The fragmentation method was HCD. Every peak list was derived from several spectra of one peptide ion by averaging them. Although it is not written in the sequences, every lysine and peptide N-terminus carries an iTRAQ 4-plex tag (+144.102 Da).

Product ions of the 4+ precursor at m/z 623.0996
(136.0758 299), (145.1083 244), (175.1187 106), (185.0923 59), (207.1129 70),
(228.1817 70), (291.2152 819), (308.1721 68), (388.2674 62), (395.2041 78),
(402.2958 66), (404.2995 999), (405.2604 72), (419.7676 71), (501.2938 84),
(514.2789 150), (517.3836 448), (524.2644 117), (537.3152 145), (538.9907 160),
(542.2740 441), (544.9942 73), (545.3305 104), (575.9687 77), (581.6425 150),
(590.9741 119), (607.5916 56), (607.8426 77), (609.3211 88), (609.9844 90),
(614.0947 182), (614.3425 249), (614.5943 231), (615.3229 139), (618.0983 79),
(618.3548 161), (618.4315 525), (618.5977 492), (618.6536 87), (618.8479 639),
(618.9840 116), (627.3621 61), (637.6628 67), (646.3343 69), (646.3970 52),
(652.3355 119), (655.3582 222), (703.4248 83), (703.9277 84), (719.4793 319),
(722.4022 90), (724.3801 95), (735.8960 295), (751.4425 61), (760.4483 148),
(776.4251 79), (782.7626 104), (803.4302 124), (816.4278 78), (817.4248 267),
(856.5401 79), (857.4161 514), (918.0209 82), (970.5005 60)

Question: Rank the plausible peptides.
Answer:
1) YSFLSDLNNKYHTTIIK	confident, 99%

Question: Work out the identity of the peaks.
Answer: 136.0758 Y immonium | 145.1083 whole tag | 291.2152 y1 | 308.1721 b1 | 395.2041 b2 | 404.2995 y2 | 419.7676 y6-H2O++ | 501.2938 y7-H2O++ | 514.2789 a3 | 517.3836 y3 | 524.2644 b3-H2O | 542.2740 b3 | 544.9942 y11+++ | 545.3305 y11+++ isotope | 590.9741 b12+++ | 618.4315 y4 | 618.5977 precursor-H2O++++ | 618.8479 precursor-NH3++++ | 627.3621 a4 | 646.3970 y8++ | 655.3582 b4 | 703.4248 y9++ | 703.9277 y9++ isotope | 719.4793 y5 | 724.3801 b5-H2O | 735.8960 b10++ | 751.4425 y10-H2O++ | 760.4483 y10++ | 817.4248 b11++ | 856.5401 y6 | 857.4161 b6 | 918.0209 y13++ | 970.5005 b7

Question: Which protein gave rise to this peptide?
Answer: Merozoite surface protein P92 (PF92, Q8ID66), residues 418 to 434.